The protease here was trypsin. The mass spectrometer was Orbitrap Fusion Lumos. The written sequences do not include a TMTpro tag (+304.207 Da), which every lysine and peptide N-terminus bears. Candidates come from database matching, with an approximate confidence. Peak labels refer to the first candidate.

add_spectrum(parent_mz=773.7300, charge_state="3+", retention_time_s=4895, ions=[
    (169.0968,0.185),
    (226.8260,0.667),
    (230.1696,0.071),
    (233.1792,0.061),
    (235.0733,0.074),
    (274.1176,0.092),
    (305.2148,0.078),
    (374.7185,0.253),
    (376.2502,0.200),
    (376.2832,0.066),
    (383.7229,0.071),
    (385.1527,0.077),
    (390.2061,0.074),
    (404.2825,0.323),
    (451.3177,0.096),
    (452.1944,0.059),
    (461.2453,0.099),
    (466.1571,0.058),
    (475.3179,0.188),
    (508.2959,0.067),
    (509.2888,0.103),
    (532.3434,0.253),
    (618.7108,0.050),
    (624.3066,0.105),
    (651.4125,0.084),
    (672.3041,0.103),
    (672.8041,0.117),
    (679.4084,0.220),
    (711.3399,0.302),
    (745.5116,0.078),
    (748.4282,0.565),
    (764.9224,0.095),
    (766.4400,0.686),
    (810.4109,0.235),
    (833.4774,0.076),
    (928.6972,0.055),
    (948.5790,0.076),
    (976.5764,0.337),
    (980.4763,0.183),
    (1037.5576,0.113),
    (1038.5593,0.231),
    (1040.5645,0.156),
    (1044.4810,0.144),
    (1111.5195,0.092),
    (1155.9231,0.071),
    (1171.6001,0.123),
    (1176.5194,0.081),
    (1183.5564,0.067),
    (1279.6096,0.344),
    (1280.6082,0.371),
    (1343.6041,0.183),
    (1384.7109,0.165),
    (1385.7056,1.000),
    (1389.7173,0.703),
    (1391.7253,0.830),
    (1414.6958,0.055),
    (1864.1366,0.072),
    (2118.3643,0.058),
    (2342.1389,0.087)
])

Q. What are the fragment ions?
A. 390.2061 is y4; 461.2453 is y5 +A; 624.3066 is y6 +Y; 711.3399 is y7 +S; 810.4109 is y8 +V; 1044.4810 is y10 +SM[+15.9949]; 1343.6041 is y13 +PAM; 672.3041 is y13(2+); 404.2825 is b1 +V; 475.3179 is b2 +A; 532.3434 is b3 +G; 679.4084 is b4 +F; 766.4400 is b5 +S; 976.5764 is b7 +PI; 980.4763 is y10-CH4SO; 1111.5195 is y11-CH4SO; 1279.6096 is y13-CH4SO; 748.4282 is b5-H2O; 376.2832 is a1; 651.4125 is a4; 948.5790 is a7; 305.2148 is cleaved tag; 672.8041 is y13(2+) isotope; 1280.6082 is y13-CH4SO isotope

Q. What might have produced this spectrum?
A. VAGFSPIPAMSM[+15.9949]VSYASGAR (0.95)